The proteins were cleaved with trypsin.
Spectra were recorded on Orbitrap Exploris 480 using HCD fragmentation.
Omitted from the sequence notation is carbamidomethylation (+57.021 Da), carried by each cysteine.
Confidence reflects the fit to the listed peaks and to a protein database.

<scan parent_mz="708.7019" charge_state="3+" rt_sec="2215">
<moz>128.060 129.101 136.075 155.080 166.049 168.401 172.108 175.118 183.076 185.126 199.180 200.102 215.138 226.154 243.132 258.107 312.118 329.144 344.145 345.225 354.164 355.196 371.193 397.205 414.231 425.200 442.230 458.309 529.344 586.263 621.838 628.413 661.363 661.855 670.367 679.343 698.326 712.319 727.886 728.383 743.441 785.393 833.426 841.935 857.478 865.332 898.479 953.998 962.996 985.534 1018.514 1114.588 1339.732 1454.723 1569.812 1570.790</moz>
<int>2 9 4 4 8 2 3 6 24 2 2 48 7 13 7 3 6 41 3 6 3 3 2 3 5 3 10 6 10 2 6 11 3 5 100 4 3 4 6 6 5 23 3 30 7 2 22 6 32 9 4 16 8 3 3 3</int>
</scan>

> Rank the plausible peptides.
AQEIIDDPKEQNDVALGLR
Confidence in the match: 99%

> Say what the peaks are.
172.11 is a2, 175.12 is y1, 183.08 is b2-NH3, 185.13 is AL internal, 200.10 is b2, 215.14 is EI-CO internal, 226.15 is PK internal, 243.13 is EI internal, 258.11 is QE internal, 312.12 is b3-NH3, 329.14 is b3, 344.15 is IDD internal, 345.23 is y3, 355.20 is PKE internal, 371.19 is QEI internal, 414.23 is a4, 425.20 is b4-NH3, 442.23 is b4, 458.31 is y4, 529.34 is y5, 621.84 is y11++, 628.41 is y6, 661.36 is y12-H2O++, 661.86 is y12-NH3++, 670.37 is y12++, 712.32 is PKEQND internal, 727.89 is y13++, 728.38 is y13++ M+1, 743.44 is y7, 785.39 is y14++, 833.43 is y15-NH3++, 841.94 is y15++, 857.48 is y8, 898.48 is y16++, 954.00 is y17-H2O++, 963.00 is y17++, 985.53 is y9, 1018.51 is y18-NH3++, 1114.59 is y10, 1339.73 is y12, 1569.81 is y14

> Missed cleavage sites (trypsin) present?
Cleavage did not occur after K9; the total is 1.

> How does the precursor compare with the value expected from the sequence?
The calculated m/z comes out at 708.7026, for an error of -0.9 ppm.

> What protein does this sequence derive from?
Probable exosome complex exonuclease RRP44 (dis-3, Q17632), residues 605 to 623.

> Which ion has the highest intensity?
At m/z 670.367 the ion is y12++, which denotes the last 12 residues (PKEQNDVALGLR), charge 2+.